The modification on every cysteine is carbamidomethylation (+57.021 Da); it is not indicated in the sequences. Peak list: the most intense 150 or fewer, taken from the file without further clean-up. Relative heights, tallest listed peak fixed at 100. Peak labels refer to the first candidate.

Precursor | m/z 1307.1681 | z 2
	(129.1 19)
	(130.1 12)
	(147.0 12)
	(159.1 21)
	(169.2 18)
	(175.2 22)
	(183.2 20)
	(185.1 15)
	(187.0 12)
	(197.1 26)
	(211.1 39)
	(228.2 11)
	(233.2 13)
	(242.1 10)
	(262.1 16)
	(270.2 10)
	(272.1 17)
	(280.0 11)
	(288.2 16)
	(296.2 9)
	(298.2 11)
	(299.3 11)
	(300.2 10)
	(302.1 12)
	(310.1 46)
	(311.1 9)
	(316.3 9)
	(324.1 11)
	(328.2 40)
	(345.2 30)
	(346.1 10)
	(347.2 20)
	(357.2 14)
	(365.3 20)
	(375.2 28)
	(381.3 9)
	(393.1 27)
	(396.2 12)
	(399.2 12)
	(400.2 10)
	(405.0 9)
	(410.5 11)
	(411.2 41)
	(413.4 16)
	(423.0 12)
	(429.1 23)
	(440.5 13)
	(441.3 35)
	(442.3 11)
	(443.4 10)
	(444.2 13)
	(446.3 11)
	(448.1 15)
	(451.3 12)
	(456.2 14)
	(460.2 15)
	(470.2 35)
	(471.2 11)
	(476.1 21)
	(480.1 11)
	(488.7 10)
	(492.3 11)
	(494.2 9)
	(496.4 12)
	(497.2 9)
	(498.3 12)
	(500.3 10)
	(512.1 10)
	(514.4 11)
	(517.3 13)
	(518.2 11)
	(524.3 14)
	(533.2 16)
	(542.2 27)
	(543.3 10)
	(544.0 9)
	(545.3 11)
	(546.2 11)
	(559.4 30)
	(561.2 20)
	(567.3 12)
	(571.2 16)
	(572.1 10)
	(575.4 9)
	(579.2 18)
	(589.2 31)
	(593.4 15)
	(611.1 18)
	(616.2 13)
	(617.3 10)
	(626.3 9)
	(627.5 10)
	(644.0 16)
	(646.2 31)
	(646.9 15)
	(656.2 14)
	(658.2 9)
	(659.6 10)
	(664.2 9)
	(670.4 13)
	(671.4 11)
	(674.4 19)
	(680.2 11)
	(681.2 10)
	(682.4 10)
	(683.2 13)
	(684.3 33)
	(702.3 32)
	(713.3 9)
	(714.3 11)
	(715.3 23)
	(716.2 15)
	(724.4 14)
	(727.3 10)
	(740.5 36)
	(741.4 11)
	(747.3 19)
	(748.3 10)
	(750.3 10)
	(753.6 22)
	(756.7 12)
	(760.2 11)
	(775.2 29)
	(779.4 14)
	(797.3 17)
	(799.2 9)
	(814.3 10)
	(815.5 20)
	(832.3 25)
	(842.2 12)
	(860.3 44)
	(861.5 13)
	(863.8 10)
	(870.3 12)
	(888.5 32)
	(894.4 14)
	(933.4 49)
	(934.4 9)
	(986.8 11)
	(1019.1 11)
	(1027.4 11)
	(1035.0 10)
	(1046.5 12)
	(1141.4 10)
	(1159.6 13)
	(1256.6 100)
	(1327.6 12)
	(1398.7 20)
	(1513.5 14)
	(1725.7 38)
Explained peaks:
159.1	Imm-W
211.1	b2
310.1	b3
357.2	y3-H2O
375.2	y3
441.3	b4
442.3	b4 isotope
476.1	y4
542.2	b5
543.3	b5 isotope
589.2	y5
646.2	y6
684.3	b6-H2O
702.3	b6
832.3	y7
860.3	a7
870.3	b7-H2O
888.5	b7
933.4	y8
934.4	y8 isotope
1046.5	y9
1159.6	y10
1256.6	y11
1327.6	y12
1398.7	y13
1725.7	y16
Match: LPVMTCWPDDAAPLITWGLTVTR [confident, 99%]
PTMs: only the fixed ones
Monoisotopic mass: 2612.3131 Da
Error: +3.3 ppm
Intensity explained: 30%
Cleavages seen: 17 of 22
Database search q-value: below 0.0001
Precursor neutral mass: 2612.322 Da

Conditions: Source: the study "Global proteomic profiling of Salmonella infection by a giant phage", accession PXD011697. organism=Salmonella phage SPN3US. Experimental condition: material: cells; medium: M9CA medium with glucose. The peptides come from proteins digested with trypsin. These spectra were measured on Orbitrap Fusion Lumos. MS2 resolution: low (0.5 m/z tolerance).